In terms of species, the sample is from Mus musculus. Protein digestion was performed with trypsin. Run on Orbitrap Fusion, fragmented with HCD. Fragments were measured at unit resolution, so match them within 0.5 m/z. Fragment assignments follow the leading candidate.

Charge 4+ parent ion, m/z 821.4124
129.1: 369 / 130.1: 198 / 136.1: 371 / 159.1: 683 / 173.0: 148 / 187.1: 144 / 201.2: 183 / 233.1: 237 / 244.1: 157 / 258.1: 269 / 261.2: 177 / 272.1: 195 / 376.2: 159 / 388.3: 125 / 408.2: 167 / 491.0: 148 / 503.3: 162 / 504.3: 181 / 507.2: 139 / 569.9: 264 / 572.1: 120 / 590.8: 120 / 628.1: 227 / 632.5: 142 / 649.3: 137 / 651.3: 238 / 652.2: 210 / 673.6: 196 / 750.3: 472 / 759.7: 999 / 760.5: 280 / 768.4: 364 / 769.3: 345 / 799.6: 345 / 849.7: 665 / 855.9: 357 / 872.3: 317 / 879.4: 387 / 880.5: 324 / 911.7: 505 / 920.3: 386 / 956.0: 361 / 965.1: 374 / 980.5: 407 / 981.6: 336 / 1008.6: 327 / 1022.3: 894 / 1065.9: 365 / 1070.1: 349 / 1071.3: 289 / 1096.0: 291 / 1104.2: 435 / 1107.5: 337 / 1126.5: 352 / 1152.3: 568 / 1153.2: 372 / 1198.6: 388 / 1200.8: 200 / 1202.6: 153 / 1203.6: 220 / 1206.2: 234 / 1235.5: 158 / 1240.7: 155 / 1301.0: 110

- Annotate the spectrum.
  388.3 -> y3; 503.3 -> y4; 1008.6 -> y8; 1107.5 -> y9; 628.1 -> y10^2; 799.6 -> y13^2; 855.9 -> y14^2; 920.3 -> y15^2; 1022.3 -> y17^2; 1152.3 -> y19^2; 768.4 -> y19^3; 244.1 -> b2; 504.3 -> b4; 651.3 -> b5; 750.3 -> b6; 376.2 -> b6^2; 879.4 -> b7; 980.5 -> b8; 491.0 -> b8^2; 1240.7 -> b10; 649.3 -> b11^2; 129.1 -> y1-H2O; 258.1 -> y2-NH3; 136.1 -> Y immonium

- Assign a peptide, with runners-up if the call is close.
  KDPYFVETPYGFQLDLDFVKYVDDIQK
Certainty: 99%

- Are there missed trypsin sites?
  Cleavage did not occur after K1 and K20; the total is 2.

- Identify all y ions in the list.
  y3, y4, y8, y9, y10, y13, y14, y15, y17 and y19.

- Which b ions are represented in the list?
  b2, b4, b5, b6, b7, b8, b10 and b11.